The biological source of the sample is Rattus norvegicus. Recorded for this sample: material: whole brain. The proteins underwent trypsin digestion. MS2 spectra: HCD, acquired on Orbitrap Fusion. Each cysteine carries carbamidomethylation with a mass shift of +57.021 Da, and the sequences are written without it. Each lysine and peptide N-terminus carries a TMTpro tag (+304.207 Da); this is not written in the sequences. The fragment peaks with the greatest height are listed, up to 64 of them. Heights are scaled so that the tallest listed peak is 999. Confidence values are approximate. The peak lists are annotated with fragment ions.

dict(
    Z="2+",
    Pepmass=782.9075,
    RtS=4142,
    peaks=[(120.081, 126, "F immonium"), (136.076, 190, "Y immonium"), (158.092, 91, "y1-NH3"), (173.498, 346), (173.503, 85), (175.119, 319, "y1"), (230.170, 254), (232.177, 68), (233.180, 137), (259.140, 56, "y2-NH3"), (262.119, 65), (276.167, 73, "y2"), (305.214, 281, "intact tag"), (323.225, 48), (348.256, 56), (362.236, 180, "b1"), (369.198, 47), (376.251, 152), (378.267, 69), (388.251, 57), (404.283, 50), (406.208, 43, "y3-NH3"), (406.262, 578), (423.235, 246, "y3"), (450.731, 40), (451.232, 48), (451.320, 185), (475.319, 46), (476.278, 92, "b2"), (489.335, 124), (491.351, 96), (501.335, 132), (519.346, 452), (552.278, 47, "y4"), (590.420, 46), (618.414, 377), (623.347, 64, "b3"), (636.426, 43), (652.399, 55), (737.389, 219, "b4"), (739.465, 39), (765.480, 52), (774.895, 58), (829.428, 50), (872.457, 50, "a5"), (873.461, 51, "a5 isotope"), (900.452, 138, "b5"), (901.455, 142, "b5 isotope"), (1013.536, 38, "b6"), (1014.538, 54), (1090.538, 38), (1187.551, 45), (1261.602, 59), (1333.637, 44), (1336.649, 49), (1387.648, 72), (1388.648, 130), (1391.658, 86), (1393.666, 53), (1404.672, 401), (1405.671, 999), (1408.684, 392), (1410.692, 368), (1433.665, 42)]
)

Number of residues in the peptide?
10 residues long.

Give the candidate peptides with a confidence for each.
  GNFNYIEFTR - firm, 99%